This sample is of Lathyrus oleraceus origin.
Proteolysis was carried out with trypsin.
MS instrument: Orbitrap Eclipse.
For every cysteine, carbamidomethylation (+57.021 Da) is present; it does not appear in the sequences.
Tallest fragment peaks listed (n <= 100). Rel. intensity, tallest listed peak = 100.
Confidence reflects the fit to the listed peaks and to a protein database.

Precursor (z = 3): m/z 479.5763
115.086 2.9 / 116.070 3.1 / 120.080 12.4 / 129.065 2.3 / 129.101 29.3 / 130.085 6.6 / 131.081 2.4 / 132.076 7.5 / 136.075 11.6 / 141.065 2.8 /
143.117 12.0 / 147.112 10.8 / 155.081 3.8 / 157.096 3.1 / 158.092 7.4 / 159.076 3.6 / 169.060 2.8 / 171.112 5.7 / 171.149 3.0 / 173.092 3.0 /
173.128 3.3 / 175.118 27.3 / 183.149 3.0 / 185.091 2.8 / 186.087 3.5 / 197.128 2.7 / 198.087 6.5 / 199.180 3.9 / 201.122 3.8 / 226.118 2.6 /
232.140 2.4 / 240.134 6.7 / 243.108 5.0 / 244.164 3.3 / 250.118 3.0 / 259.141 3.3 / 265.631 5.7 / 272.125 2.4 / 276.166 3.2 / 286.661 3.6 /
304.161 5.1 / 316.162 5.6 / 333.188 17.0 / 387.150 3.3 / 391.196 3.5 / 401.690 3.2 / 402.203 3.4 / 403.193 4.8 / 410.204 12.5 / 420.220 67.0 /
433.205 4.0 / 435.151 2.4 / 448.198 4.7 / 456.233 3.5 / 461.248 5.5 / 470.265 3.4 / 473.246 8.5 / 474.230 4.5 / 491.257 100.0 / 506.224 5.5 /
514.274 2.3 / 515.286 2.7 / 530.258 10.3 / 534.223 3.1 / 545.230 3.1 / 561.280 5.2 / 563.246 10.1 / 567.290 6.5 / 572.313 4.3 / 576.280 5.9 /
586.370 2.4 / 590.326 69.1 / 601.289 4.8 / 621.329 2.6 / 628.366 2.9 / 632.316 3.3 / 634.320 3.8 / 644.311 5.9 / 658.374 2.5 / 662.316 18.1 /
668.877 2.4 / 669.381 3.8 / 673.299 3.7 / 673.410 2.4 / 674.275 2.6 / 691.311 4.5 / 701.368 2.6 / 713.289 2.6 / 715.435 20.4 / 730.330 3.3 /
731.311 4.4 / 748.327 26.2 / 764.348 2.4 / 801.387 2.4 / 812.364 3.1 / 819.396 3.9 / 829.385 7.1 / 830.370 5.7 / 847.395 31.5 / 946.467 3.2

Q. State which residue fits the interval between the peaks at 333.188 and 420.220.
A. Observed difference: 87.032. Matching residue: serine (S). Residue mass: 87.032.

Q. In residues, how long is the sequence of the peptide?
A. 14 residues in total.

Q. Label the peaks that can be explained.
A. 120.08 immonium F; 129.10 internal-GV-CO; 131.08 internal-AS-CO; 141.07 internal-AS-H2O; 143.12 internal-VA-CO; 157.10 internal-GV; 158.09 a2; 159.08 internal-AS; 169.06 b2-NH3; 171.11 internal-VA; 175.12 y1; 186.09 b2; 259.14 y2-NH3; 272.13 internal-DGV; 276.17 y2; 286.66 y6-H2O++; 316.16 y3-NH3; 333.19 y3; 387.15 internal-DDGV; 391.20 internal-KFD; 402.20 y4-H2O; 403.19 y4-NH3; 420.22 y4; 435.15 internal-FDDG; 461.25 b4; 473.25 y5-H2O; 474.23 y5-NH3; 491.26 y5; 506.22 internal-KFDD; 572.31 y6-H2O; 576.28 b5; 590.33 y6; 673.30 b6-H2O; 674.28 b6-NH3; 691.31 b6; 730.33 b7-H2O; 731.31 b7-NH3; 748.33 b7; 819.40 a8; 829.39 b8-H2O; 830.37 b8-NH3; 847.40 b8; 946.47 b9

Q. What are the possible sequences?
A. GQKFDDGVVASGTR
Confidence: confident, 99%
Next best: -

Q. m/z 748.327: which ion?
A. The signal at m/z 748.327 corresponds to b7, namely the first 7 residues (GQKFDDG), charge 1+.

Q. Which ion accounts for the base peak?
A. Assignment for m/z 491.257: y5, i.e. the last 5 residues (ASGTR), charge 1+.

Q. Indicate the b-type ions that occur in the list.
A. b2, b4, b5, b6, b7, b8 and b9.